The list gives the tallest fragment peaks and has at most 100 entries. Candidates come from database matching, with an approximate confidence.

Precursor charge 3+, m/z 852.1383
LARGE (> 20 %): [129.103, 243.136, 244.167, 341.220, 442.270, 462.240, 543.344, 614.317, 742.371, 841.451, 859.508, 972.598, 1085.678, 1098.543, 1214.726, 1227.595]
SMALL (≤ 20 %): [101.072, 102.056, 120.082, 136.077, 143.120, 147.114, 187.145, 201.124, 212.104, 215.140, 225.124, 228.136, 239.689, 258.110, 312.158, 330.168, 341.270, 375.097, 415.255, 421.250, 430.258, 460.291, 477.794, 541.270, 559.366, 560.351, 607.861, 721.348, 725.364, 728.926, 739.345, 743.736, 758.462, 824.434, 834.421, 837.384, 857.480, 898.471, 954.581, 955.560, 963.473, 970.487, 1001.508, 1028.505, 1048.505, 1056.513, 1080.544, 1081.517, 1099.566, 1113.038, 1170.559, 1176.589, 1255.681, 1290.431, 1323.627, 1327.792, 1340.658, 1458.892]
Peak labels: y1 +K 147.114, y2 +P 244.167, y3 +P 341.220, y4 +T 442.270, y6 +GD 614.317, y7 +Q 742.371, y8 +V 841.451, y9 +E 970.487, y10 +Q 1098.543, y11 +E 1227.595, y12 +L 1340.658, b4 460.291, b5 +V 559.366, b8 +GAA 758.462, b9 +T 859.508, b9^2+ 430.258, b10 +I 972.598, b11 +I 1085.678, b11^2+ 543.344, b12 +E 1214.726, b12^2+ 607.861, b13 +L 1327.792, b14^2+ +E 728.926, b16^2+ +QE 857.480, y1-H2O 129.103, y7-NH3 725.364, y8-NH3 824.434, y10-H2O 1080.544, y10-NH3 1081.517, y10-NH3^2+ 541.270, y12-NH3 1323.627, b9-H2O^2+ 421.250, b10-H2O 954.581, b10-NH3 955.560, b10-H2O^2+ 477.794, int. TI-CO 187.145, int. TI 215.140, int. IE-H2O 225.124, int. VQ 228.136, int. IE 243.136, int. EQ 258.110, imm Q 101.072, imm E 102.056, imm F 120.082
ID: KAFLVGAATIIELEQEVQGDTPPK, almost certain
Formula: C115H188N28O37
Calculated monoisotopic mass: 2553.3690 Da
Precursor mass error: +9.4 ppm
Share of listed intensity explained: 76%
Backbone bonds with an ion: 17 of 23
Observed mass: 2553.393 Da
Order not fixed by the main ion series: K1-L4, G6-A8, G19-D20

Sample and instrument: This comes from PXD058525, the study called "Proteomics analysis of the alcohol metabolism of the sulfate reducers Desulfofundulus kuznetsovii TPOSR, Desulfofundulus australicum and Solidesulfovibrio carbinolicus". The sample: material: cells; genotype: wild type; treatment: electron donor: methanol; dose: 20 mM; medium: sulfate basal medium with cobalt and vitamin B12; time: mid-exponential phase. The peptides come from proteins digested with trypsin. Fragmentation: HCD; instrument: Orbitrap Exploris 480.